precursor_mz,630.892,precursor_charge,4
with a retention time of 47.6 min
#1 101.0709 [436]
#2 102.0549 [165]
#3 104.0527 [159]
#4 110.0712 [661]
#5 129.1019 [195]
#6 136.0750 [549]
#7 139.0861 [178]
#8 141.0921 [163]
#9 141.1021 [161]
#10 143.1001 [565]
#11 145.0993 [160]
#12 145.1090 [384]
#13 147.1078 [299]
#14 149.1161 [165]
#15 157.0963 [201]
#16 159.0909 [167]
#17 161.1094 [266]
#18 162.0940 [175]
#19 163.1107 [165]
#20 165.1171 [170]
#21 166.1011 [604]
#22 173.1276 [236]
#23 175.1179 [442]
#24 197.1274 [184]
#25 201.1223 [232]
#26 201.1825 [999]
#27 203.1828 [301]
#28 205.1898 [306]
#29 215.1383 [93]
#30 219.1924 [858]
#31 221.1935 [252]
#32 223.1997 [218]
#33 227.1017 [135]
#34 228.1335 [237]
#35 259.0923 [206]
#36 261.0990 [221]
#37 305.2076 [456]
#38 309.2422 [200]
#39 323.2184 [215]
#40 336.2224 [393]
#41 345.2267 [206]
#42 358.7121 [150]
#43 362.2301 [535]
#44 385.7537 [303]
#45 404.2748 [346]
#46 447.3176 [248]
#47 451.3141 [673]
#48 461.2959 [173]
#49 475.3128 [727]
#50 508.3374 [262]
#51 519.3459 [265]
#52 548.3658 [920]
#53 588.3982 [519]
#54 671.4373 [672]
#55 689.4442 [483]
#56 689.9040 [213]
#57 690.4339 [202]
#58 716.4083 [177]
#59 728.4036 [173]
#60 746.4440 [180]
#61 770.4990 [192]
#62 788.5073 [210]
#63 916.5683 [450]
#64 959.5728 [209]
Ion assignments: y1 at 451.3141, y2 at 548.3658, y4²⁺ at 519.3459, y7²⁺ at 689.9040, y8²⁺ at 746.4440, b1 at 362.2301, b2 at 475.3128, b3 at 588.3982, b4 at 689.4442, b5 at 788.5073, b6 at 916.5683, b4-H2O at 671.4373, b5-H2O at 770.4990, a2 at 447.3176, imm Q at 101.0709, imm E at 102.0549, cleaved tag at 305.2076
Hits:
* [+304.2054]-GLLTVQILDPEGK[+304.2054]PK[+304.2054] (confidence 0.99)
Monoisotopic mass: 2519.5455 Da; Share of listed intensity explained: 36%; Bonds covered: 11 of 14; Observed mass: 2519.539 Da; Specificity: one end was not made by the enzyme; Order taken from the database: D9-E11, G12-K13

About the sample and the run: The proteins underwent trypsin digestion. Instrument of acquisition: Q Exactive.